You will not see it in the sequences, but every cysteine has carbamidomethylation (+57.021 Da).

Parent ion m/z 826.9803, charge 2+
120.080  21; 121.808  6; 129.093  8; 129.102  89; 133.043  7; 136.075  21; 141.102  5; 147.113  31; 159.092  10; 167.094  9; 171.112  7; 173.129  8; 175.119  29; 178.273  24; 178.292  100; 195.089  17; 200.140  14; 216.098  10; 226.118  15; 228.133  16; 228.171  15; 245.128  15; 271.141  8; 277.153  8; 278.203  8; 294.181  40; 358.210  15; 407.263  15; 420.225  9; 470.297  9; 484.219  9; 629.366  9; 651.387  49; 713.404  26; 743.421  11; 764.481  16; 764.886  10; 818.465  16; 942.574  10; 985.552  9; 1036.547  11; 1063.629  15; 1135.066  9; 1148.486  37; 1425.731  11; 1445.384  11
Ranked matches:
1. VKNTFNGKLPFLFK - 99%
Theoretical neutral mass: 1651.9450 Da
Protein's organism: Mus musculus
Fragment matches: 120.080 is Imm-F | 129.102 is y1-H2O+ | 147.113 is y1+ | 228.171 is b2+ | 277.153 is y2-NH3+ | 294.181 is y2+ | 358.210 is internal-LPF | 407.263 is y3+ | 651.387 is y5+ | 713.404 is y12++ | 818.465 is precursor-NH3++ | 985.552 is b9-NH3+ | 1063.629 is y9+

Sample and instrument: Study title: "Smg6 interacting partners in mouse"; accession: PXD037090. Sample organism: Mus musculus. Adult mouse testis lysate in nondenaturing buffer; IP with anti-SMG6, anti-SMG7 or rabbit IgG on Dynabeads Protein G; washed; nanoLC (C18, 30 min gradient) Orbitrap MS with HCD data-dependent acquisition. Recorded for this sample: material: chromatoid body from testis; genotype: Smg6 germ-cell conditional knockout (Ngn3-Cre); extract: DDX4 immunoprecipitation (chromatoid body isolation). Digestion of the proteins employed trypsin. Fragmentation was carried out by HCD, with LTQ Orbitrap Elite as the instrument.